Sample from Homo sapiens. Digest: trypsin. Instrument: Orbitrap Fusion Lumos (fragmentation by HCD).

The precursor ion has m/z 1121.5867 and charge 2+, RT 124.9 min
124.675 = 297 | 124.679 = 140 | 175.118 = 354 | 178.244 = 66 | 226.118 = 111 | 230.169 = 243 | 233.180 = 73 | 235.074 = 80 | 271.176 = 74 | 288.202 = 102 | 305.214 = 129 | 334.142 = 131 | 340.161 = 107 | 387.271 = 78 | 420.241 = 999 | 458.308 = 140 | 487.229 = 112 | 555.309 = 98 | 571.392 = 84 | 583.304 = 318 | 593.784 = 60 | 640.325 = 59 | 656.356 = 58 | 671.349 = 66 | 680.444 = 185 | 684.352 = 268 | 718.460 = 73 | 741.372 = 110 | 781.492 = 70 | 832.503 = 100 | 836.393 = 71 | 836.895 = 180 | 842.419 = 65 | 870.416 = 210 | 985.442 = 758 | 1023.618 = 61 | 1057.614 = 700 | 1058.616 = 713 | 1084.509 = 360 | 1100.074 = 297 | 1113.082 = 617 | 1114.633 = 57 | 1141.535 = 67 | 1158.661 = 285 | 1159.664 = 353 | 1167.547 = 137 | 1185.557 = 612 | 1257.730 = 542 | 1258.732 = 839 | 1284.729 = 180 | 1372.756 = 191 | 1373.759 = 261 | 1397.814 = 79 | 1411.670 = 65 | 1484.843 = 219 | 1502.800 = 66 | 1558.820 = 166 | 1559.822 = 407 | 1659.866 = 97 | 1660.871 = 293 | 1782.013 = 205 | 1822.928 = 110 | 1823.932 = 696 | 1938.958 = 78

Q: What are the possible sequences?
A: [+304.2071]-DYTGEDVTPQNFLAVLR
Assignment confidence: almost certain, 99%

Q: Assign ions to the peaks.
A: y1+ at 175.118, PQ internal at 226.118, y2-NH3+ at 271.176, y2+ at 288.202, tag ion at 305.214, PQN internal at 340.161, y3+ at 387.271, b1+ at 420.241, y4+ at 458.308, PQNF internal at 487.229, a2+ at 555.309, y5+ at 571.392, b2+ at 583.304, a3+ at 656.356, PQNFLA internal at 671.349, b3+ at 684.352, y6+ at 718.460, b4+ at 741.372, y7+ at 832.503, a5+ at 842.419, b5+ at 870.416, b6+ at 985.442, y9+ at 1057.614, y9+ 13C at 1058.616, b7+ at 1084.509, prec-NH3++ at 1113.082, y10+ at 1158.661, y10+ 13C at 1159.664, b8-H2O+ at 1167.547, b8+ at 1185.557, y11+ at 1257.730, y11+ 13C at 1258.732, y12+ at 1372.756, y12+ 13C at 1373.759, y14+ at 1558.820, y15+ at 1659.866, y16+ at 1822.928

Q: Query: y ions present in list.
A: y1, y2, y3, y4, y5, y6, y7, y9, y10, y11, y12, y14, y15 and y16.

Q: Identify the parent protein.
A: Legumain (LGMN, Q99538), residues 102 to 118.